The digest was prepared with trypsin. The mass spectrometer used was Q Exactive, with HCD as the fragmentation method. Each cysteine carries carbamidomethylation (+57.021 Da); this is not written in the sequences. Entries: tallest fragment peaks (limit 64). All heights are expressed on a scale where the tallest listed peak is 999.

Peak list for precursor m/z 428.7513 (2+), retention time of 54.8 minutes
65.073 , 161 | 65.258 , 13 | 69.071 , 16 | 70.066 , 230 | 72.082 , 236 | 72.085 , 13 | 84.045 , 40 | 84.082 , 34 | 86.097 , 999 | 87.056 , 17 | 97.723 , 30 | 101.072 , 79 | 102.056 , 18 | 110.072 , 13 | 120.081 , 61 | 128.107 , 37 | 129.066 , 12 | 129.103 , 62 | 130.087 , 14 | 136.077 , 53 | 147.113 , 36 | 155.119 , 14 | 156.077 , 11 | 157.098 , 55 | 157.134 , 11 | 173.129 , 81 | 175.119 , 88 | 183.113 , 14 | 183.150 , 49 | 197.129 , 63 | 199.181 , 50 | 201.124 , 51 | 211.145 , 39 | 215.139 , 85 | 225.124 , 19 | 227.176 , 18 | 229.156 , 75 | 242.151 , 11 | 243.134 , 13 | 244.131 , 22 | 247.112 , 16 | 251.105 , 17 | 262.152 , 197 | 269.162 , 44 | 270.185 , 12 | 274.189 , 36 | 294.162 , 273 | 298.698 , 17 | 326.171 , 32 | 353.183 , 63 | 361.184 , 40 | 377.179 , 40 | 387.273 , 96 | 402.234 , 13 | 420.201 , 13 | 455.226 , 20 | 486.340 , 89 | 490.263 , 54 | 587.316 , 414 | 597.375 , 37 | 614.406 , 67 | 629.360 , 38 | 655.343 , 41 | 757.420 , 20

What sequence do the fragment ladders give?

The precursor at m/z 428.7513 with charge 2+ has a neutral mass of 855.488 Da.

y series | from C-terminus | start H2O + H+ (19.018):
y1 175.119: +156.101 = R
y2 262.152: +87.033 = S
y3 377.179: +115.027 = D
y4 490.263: +113.084 = L/I
y5 587.316: +97.053 = P
y7 757.420: +170.104 = a gap (could be A + V, or G + L/I, in either order)
Taking the last y ion from MH+ leaves 99.08 = V

b ions: N-terminus first, starting mass one proton (1.007):
b ion 157.098: +156.091 = a gap (could be R, or G + V, in either order)
b ion 270.185: +113.087 = L/I

Given the precursor mass, the b ion at 157.098 and the y ion at 757.420 break bonds that are 57.02 apart: G

matched_peptide = VGIPLDSR; calculated_mass = 855.481 Da. The masses do not tell L from I, so that choice is not read from the ladders.

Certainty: 0.99
Matched peaks: 70.066 (Imm-P), 72.082 (Imm-V), 86.097 (Imm-L/I), 129.103 (a2), 157.098 (b2), 175.119 (y1), 183.150 (int. IP-28), 211.145 (int. IP), 262.152 (y2), 270.185 (b3), 294.162 (y5^2), 326.171 (int. PLD), 377.179 (y3), 490.263 (y4), 587.316 (y5), 757.420 (y7)